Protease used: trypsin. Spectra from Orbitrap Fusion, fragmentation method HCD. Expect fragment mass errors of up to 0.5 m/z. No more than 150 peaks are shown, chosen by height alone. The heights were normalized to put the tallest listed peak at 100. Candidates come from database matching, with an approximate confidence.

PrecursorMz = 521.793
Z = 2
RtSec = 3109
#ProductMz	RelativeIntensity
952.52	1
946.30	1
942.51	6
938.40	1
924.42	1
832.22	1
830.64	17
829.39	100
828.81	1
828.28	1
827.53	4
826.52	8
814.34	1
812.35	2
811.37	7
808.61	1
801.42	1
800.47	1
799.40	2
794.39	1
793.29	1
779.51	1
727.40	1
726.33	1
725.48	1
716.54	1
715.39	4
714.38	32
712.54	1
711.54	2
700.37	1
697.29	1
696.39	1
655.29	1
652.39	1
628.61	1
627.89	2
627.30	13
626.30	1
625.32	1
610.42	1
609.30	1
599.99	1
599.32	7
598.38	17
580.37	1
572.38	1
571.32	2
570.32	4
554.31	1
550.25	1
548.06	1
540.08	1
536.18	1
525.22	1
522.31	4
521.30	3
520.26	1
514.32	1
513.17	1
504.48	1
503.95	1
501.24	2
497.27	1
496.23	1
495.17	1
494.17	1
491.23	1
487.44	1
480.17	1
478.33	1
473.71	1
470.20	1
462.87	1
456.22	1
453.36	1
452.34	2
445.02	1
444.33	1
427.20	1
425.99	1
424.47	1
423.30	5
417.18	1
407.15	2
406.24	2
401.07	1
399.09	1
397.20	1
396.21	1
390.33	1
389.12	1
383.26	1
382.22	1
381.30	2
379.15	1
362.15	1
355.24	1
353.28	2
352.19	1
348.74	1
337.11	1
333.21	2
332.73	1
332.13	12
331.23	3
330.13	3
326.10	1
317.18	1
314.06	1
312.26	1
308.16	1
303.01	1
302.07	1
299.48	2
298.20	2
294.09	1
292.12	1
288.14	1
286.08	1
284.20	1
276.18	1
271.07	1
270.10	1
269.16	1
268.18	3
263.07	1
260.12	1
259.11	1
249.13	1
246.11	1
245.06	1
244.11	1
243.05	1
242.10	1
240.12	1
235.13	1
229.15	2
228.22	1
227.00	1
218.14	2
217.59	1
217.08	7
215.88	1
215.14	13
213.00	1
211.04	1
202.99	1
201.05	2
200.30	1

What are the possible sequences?
SEDLPGILAK - 99%

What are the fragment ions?
* 331.23 = y3
* 598.38 = y6
* 711.54 = y7
* 826.52 = y8
* 217.08 = b2
* 332.13 = b3
* 599.32 = b6
* 712.54 = y7+i
* 827.53 = y8+i

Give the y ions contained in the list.
y3, y6, y7 and y8.

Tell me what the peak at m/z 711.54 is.
The peak at m/z 711.54 is y7: the last 7 residues (LPGILAK), charge 1+.